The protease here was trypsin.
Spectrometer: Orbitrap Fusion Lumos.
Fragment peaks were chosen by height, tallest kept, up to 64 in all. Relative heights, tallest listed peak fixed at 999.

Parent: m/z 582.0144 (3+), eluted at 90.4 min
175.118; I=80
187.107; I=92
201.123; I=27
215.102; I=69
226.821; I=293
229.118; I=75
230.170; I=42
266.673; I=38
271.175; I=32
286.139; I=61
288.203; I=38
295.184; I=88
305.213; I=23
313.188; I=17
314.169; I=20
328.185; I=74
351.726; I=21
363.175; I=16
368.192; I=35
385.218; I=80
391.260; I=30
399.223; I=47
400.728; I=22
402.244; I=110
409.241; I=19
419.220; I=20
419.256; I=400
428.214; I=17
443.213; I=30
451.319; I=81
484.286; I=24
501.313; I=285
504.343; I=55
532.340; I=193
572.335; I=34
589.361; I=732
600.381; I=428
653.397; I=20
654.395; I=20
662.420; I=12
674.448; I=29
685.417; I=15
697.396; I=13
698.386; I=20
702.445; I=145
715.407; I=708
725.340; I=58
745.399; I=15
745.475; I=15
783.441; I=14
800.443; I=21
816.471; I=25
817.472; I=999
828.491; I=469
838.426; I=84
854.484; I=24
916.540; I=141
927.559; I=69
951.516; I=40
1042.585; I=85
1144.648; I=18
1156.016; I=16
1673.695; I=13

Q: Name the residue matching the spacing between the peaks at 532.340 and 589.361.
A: Taking the difference yields 57.021, in agreement with glycine (G), residue mass 57.021.

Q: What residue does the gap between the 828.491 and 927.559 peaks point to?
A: The gap amounts to 99.068; the matching residue is valine (V) at residue mass 99.068.

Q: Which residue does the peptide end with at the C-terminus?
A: Arginine (R).

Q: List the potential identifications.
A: (+304.21)-NLGLDVLDVVNLR
ID confidence: 99%
Lower-ranked matches: none found

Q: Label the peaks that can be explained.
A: [(175.118, "y1+"), (288.203, "y2+"), (402.244, "y3+"), (501.313, "y4+"), (600.381, "y5+"), (715.407, "y6+"), (828.491, "y7+"), (927.559, "y8+"), (1042.585, "y9+"), (419.256, "b1+"), (532.340, "b2+"), (589.361, "b3+"), (702.445, "b4+"), (817.472, "b5+"), (916.540, "b6+"), (1144.648, "b8+"), (271.175, "y2-NH3+"), (385.218, "y3-NH3+"), (484.286, "y4-NH3+"), (697.396, "y6-H2O+"), (698.386, "y6-NH3+"), (572.335, "b3-NH3+"), (685.417, "b4-NH3+"), (800.443, "b5-NH3+"), (391.260, "a1+"), (504.343, "a2+"), (674.448, "a4+"), (187.107, "internal DV-CO"), (201.123, "internal LD-CO"), (215.102, "internal DV"), (229.118, "internal LD"), (286.139, "internal GLD"), (313.188, "internal VVN"), (314.169, "internal DVV"), (328.185, "internal LDV"), (399.223, "internal LGLD"), (428.214, "internal DVVN"), (443.213, "internal DVLD"), (305.213, "tag ion")]

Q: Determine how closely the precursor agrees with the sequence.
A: Taking 582.0145 as the calculated m/z, the error equals -0.1 ppm.

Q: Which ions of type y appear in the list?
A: y1, y2, y3, y4, y5, y6, y7, y8 and y9.

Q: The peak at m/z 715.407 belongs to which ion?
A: The peak at m/z 715.407 belongs to y6+, i.e. the last 6 residues (DVVNLR), charge 1+.

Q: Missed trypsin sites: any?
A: There are none.